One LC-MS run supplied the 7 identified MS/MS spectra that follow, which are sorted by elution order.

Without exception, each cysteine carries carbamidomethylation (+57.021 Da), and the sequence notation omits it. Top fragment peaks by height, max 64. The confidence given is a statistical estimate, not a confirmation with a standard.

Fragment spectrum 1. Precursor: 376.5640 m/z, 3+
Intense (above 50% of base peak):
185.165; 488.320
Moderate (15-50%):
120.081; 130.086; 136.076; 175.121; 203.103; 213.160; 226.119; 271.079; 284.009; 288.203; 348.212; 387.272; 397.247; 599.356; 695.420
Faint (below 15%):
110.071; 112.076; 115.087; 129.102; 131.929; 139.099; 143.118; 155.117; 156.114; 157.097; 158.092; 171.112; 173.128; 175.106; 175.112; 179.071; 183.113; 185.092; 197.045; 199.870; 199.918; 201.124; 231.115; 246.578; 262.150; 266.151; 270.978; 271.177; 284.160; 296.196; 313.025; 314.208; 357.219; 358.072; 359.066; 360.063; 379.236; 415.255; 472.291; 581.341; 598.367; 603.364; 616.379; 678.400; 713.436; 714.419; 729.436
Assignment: IVTTPQTVLR
Probability: 99%
Next best: none in contention
Modified residues: none
Calculated mass: 1126.6710 Da
Precursor error: -0.7 ppm
Share of listed intensity explained: 72%
Bonds covered: 8 of 9
Explained peaks: [(185.165, "a2+"), (488.320, "y4+"), (288.203, "y2+"), (695.420, "y6-H2O+"), (387.272, "y3+"), (213.160, "b2+"), (397.247, "b4-H2O+"), (175.121, "y1+"), (348.212, "y6-H2O++"), (226.119, "int(PQ)"), (599.356, "y5-NH3+"), (203.103, "int(TT)"), (271.177, "y2-NH3+"), (185.092, "int(TT-H2O)"), (598.367, "y5-H2O+"), (175.106, "int(TT-CO)"), (201.124, "int(VT)"), (713.436, "y6+"), (173.128, "int(VT-CO)"), (415.255, "b4+"), (357.219, "y6++"), (183.113, "int(VT-H2O)"), (158.092, "y1-NH3+"), (296.196, "b3-H2O+"), (616.379, "y5+"), (314.208, "b3+")]

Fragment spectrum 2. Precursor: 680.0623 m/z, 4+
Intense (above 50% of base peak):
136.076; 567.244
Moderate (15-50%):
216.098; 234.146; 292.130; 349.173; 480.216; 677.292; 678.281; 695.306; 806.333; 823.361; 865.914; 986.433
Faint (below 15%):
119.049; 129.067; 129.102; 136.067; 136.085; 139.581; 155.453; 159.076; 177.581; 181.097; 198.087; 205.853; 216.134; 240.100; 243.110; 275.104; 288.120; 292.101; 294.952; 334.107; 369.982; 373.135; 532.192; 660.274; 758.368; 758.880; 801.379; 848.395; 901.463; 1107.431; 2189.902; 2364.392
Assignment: TGEEDKKINEELESQYQQSMDSK as its M+1 isotope
Probability: 90%
Next best: none in contention
Modified residues: none
Calculated mass: 2715.2181 Da
Share of listed intensity explained: 83%
Bonds covered: 13 of 22
Explained peaks: [(136.076, "immonium Y"), (567.244, "y5+"), (695.306, "y6+"), (234.146, "y2+"), (806.333, "y7-NH3+"), (823.361, "y7+"), (678.281, "y6-NH3+"), (292.130, "int(QY)"), (986.433, "y8+"), (480.216, "y4+"), (216.098, "int(SQ)"), (349.173, "y3+"), (865.914, "b15++"), (677.292, "y6-H2O+"), (129.102, "y1-H2O+"), (758.368, "b13++"), (532.192, "b5+"), (660.274, "b6+"), (198.087, "int(SQ-H2O)"), (373.135, "int(NEE)"), (901.463, "b8+"), (216.134, "y2-H2O+"), (288.120, "b3+"), (334.107, "int(SMD)"), (159.076, "b2+")]

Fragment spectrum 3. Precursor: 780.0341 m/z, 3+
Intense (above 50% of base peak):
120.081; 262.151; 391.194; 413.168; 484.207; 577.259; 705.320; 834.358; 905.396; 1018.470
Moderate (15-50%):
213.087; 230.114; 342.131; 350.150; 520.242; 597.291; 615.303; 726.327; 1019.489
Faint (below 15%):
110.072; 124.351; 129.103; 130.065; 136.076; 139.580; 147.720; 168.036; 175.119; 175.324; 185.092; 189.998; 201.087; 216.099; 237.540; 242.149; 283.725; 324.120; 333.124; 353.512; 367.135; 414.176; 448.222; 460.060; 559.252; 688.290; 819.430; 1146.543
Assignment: ETEAALEFAQTQLAEQGEESR as its M+1 isotope
Probability: 90%
Next best: none in contention
Modified residues: none
Calculated mass: 2336.0768 Da
Share of listed intensity explained: 79%
Bonds covered: 11 of 20
Explained peaks: [(577.259, "y5+"), (905.396, "y8+"), (484.207, "b5-H2O+"), (834.358, "y7+"), (120.081, "immonium F"), (413.168, "b4-H2O+"), (1018.470, "y9+"), (705.320, "y6+"), (262.151, "y2+"), (391.194, "y3+"), (597.291, "b6-H2O+"), (342.131, "b3-H2O+"), (726.327, "b7-H2O+"), (213.087, "b2-H2O+"), (615.303, "b6+"), (520.242, "y4+"), (230.114, "int(QT)"), (201.087, "int(EA)"), (1146.543, "y10+"), (175.119, "y1+"), (559.252, "y5-H2O+"), (688.290, "y6-NH3+"), (242.149, "int(QL)"), (448.222, "int(FAQT)")]

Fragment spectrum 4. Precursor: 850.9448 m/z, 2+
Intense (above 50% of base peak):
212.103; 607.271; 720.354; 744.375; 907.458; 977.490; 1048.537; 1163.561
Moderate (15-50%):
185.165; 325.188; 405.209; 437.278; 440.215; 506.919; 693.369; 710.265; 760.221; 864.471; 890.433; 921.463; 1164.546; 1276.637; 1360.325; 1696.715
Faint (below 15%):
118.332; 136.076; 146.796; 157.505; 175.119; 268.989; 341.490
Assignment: IVPNIDAGSIISDTER as its M+1 isotope
Probability: 90%
Next best: none in contention
Modified residues: none
Calculated mass: 1698.8788 Da
Share of listed intensity explained: 67%
Bonds covered: 9 of 15
Explained peaks: [(212.103, "int(PN)"), (1163.561, "y11+"), (744.375, "y14++"), (977.490, "y9+"), (720.354, "y6+"), (1048.537, "y10+"), (607.271, "y5+"), (325.188, "int(PNI)"), (440.215, "int(PNID)"), (1276.637, "y12+"), (405.209, "y3+"), (185.165, "a2+"), (175.119, "y1+")]

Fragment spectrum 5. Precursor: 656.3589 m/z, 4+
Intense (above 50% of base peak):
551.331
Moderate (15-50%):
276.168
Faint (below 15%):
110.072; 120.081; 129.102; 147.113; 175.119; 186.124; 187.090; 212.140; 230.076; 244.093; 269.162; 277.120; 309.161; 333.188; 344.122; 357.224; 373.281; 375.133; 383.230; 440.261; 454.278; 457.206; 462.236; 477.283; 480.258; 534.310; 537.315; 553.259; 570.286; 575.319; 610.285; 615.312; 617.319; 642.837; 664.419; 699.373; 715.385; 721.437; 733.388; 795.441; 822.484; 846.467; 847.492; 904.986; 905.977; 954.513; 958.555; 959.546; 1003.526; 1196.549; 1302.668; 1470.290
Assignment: KVNEMIVTGQYGRLFAVVHFASR
Probability: 90%
Next best: none in contention
Modified residues: none
Calculated mass: 2621.3900 Da
Precursor error: +6.3 ppm
Share of listed intensity explained: 17%
Bonds covered: 7 of 22
Explained peaks: [(480.258, "y4+"), (617.319, "y5+"), (120.081, "immonium F"), (1302.668, "b12-H2O+"), (954.513, "y17++"), (715.385, "b6+"), (110.072, "immonium H"), (904.986, "y16++"), (309.161, "y5++"), (333.188, "y3+"), (795.441, "b14++"), (175.119, "y1+")]

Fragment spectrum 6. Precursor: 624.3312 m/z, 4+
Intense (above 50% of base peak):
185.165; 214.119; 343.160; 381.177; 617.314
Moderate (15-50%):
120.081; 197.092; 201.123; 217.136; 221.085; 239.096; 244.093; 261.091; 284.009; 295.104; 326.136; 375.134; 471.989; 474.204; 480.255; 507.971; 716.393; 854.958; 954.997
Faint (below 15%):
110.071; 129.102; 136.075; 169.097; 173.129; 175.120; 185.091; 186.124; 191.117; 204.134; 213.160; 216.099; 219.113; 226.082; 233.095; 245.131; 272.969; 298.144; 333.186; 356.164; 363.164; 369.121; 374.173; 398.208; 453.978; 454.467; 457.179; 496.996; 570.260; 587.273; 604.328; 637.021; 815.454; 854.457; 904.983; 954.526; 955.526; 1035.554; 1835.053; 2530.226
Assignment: VNEMIVTGQYGRLFAVVHFASR
Probability: 99%
Next best: none in contention
Modified residues: none
Calculated mass: 2493.2951 Da
Precursor error: +0.2 ppm
Share of listed intensity explained: 66%
Bonds covered: 12 of 21
Explained peaks: [(214.119, "b2+"), (343.160, "b3+"), (617.314, "y5+"), (185.165, "int(IV-CO)"), (244.093, "int(NE)"), (480.255, "y4+"), (716.393, "y6+"), (197.092, "b2-NH3+"), (120.081, "immonium F"), (375.134, "int(NEM)"), (474.204, "b4+"), (326.136, "b3-NH3+"), (854.958, "y15++ 13C"), (261.091, "int(EM)"), (217.136, "int(MI-CO)"), (201.123, "int(VT)"), (213.160, "int(IV)"), (457.179, "b4-NH3+"), (904.983, "y16++"), (356.164, "int(EMI-H2O)"), (854.457, "y15++"), (954.526, "y17++"), (216.099, "int(NE-CO)"), (245.131, "int(MI)"), (110.071, "immonium H"), (570.260, "b5-NH3+"), (815.454, "y7+"), (186.124, "a2+"), (226.082, "int(NE-H2O)"), (173.129, "int(VT-CO)"), (333.186, "y3+"), (233.095, "int(EM-CO)"), (219.113, "int(FA)"), (374.173, "int(EMI)"), (136.075, "immonium Y"), (191.117, "int(FA-CO)"), (175.120, "y1+")]

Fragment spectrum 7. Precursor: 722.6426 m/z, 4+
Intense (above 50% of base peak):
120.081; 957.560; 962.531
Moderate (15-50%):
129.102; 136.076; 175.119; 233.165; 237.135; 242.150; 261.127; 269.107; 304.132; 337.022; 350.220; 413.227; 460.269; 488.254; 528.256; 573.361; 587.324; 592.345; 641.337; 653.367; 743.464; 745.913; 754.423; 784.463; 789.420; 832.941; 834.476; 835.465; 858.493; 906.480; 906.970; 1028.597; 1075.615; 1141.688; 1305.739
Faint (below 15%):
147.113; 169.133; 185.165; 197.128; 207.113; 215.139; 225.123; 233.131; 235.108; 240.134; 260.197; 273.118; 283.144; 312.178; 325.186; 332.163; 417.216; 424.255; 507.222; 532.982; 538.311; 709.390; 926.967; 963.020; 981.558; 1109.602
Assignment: VHIIEELQIFSSGQPVQNLLLDTHR as its M+1 isotope
Probability: 90%
Next best: none in contention
Modified residues: none
Calculated mass: 2885.5399 Da
Share of listed intensity explained: 54%
Bonds covered: 18 of 24
Explained peaks: [(962.531, "b8+"), (120.081, "immonium F"), (834.476, "b7+"), (832.941, "y15++"), (1075.615, "b9+"), (641.337, "y5+"), (1305.739, "y11+"), (413.227, "y3+"), (528.256, "y4+"), (350.220, "b3+"), (242.150, "int(LQ)"), (653.367, "y11++"), (237.135, "b2+"), (175.119, "y1+"), (754.423, "y6+"), (906.480, "y16++"), (745.913, "y13++"), (592.345, "b5+"), (789.420, "y14++"), (235.108, "int(FS)"), (1109.602, "y9+"), (325.186, "int(QPV)"), (963.020, "y17++"), (981.558, "y8+"), (197.128, "int(PV)"), (169.133, "int(PV-CO)"), (273.118, "int(SGQ)"), (312.178, "y2+"), (538.311, "b9++"), (207.113, "y3++")]

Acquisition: The sample was taken from Homo sapiens. Peptides were produced with trypsin as the protease. The data were collected using HCD fragmentation.